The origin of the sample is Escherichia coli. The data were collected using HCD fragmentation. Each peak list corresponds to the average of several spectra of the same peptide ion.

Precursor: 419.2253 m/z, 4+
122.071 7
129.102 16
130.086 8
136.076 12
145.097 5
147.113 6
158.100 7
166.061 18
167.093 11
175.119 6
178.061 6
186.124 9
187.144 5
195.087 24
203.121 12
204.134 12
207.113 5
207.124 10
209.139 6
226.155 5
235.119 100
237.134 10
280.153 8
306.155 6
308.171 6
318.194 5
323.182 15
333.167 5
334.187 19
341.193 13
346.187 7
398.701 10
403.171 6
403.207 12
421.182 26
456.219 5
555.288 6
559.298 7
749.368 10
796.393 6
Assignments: 147.11 is y1, 204.13 is y2, 341.19 is y3, 796.39 is y7, 398.70 is y7++, 129.10 is y1-H2O, 130.09 is y1-NH3, 186.12 is y2-H2O, 323.18 is y3-H2O, 136.08 is Y immonium
Candidates, best first:
#1 KIRM(+15.99)VYAPTQEHGK (90%)
Modifications: oxidation on M4
Share of listed intensity explained: 23%
Cleavages seen: 4 of 13
Taxon: Escherichia coli